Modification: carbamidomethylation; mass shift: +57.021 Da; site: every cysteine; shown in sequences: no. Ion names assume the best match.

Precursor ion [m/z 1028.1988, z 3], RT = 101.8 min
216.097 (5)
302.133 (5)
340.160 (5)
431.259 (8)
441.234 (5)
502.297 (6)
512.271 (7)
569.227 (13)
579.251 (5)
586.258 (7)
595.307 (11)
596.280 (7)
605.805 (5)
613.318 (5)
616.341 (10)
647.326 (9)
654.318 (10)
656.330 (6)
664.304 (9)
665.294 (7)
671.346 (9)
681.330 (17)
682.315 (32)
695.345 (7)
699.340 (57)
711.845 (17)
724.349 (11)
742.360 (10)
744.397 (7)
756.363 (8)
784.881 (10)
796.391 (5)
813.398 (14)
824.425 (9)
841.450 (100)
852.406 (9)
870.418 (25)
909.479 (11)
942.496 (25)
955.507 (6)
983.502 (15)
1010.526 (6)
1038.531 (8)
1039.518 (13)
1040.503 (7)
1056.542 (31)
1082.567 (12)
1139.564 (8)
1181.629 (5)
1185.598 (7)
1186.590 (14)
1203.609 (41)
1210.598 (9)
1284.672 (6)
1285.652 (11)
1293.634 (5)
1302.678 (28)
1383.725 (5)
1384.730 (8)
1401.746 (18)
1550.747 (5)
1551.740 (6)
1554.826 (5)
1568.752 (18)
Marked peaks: 431.259 y4, 502.297 y5, 616.341 y6, 744.397 y8, 841.450 y9, 942.496 y10, 1056.542 y11, 1203.609 y12, 1302.678 y13, 1401.746 y14, 586.258 b7, 699.340 b8, 796.391 b9, 909.479 b10, 1010.526 b11, 1139.564 b12, 1210.598 b13, 1568.752 b17, 824.425 y9-NH3, 1038.531 y11-H2O, 1039.518 y11-NH3, 1185.598 y12-H2O, 1186.590 y12-NH3, 1284.672 y13-H2O, 1285.652 y13-NH3, 1383.725 y14-H2O, 1384.730 y14-NH3, 1554.826 y16-NH3, 340.160 b5-H2O, 569.227 b7-NH3, 681.330 b8-H2O, 682.315 b8-NH3, 1293.634 b14-H2O, 1550.747 b17-H2O, 671.346 a8, 216.097 TN internal, 302.133 TEA internal, 441.234 PITE internal, 512.271 PITEA internal, 613.318 PITEAT internal, 1551.740 b17-H2O isotope
Candidate peptides: {"AGAGTNNIPITEATEAGIVVFNTPGANANAVK": "near certain"}
Error: +0.5 ppm | Explained intensity: 73% | From protein: D-3-phosphoglycerate dehydrogenase (IGS65_000500, A0AAX1K2S6) | Protein positions: 58-89 | Residues the ladder does not order: A1-N7, T14-G17, G25-A26, N29-K32

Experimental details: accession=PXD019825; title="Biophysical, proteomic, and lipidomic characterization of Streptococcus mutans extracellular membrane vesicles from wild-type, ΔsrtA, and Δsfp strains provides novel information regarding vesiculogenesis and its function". Derived from Streptococcus mutans serotype C. Conditions of this sample: material: cytoplasmic membrane; medium: Terleckyj defined medium; genotype: sfp deletion. The enzyme used for digestion was trypsin. The data come from Q Exactive HF.